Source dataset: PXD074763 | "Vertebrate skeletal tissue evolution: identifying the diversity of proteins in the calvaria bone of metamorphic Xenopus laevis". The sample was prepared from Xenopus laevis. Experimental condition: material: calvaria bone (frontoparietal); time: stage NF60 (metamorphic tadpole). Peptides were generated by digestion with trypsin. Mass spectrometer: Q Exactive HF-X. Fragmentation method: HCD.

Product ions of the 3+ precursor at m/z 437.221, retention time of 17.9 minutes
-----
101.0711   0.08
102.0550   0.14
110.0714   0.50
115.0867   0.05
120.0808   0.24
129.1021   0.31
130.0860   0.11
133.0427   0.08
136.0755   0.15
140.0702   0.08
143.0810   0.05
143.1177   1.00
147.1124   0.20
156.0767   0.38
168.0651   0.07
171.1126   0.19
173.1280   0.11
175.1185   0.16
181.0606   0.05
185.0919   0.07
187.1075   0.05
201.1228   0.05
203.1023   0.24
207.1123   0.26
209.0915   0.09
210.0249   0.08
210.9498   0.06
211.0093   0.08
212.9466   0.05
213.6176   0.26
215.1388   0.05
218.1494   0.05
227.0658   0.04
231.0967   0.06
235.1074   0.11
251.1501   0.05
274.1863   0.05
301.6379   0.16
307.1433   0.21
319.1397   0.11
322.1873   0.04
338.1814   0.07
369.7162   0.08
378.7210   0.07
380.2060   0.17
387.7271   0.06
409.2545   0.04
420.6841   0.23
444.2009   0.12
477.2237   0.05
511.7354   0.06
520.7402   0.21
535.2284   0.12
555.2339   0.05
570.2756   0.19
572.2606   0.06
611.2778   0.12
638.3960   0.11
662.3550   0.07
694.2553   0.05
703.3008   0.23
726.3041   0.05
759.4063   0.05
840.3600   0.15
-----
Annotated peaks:
ion	m/z
y1	147.1124
y2	307.1433
y3	444.2009
y4	572.2606
y5	703.3008
y6	840.3600
y6²⁺	420.6841
y7²⁺	477.2237
y8²⁺	520.7402
y9²⁺	570.2756
b2	171.1126
y1-H2O	129.1021
y1-NH3	130.0860
y4-NH3	555.2339
y8-H2O²⁺	511.7354
a2	143.1177
SL-CO internal	173.1280
VS internal	187.1075
SL internal	201.1228
LH internal	251.1501
SLH internal	338.1814
imm. Q	101.0711
imm. H	110.0714
imm. C(cam)	133.0427
Proposed peptide: GLVSLHMQHC(cam)K [confident]
Modifications: carbamidomethylation on C10; Theoretical neutral mass: 1308.6431 Da; Intensity explained: 51%; Taxon: Xenopus laevis; Neutral mass: 1308.641 Da; Order not fixed by the main ion series: G1-L2